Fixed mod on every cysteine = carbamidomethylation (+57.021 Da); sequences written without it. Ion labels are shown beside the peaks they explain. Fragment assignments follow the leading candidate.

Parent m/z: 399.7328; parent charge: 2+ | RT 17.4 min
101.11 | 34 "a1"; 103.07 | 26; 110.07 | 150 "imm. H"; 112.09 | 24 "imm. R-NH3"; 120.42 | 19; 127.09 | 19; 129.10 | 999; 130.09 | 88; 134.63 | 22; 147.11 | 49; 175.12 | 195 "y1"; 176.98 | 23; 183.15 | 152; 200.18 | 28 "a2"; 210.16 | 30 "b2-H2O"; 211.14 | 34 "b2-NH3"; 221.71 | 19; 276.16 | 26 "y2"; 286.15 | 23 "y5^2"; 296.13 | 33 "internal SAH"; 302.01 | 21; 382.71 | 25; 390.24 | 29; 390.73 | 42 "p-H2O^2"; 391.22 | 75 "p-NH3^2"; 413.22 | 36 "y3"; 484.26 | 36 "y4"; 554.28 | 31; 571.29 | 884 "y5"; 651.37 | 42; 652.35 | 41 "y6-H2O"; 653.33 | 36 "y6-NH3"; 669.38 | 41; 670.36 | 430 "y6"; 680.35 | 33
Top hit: KVSAHTR
ID confidence: secure, 99%
Explained intensity: 57% | Backbone bonds with an ion: 6 of 6 | Protein: Caveolae-associated protein 2 (CAVIN2, O95810) | Protein's organism: Homo sapiens | Measured neutral mass: 797.451 Da

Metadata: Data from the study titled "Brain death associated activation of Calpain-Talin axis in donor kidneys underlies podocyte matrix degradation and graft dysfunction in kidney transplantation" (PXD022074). Sample: Homo sapiens. Experimental condition: run type: fraction series; material: kidney cortex biopsy, pooled; fraction: gel slice 12. Proteolysis was carried out with trypsin. The experiment used Q Exactive HF as its mass spectrometer.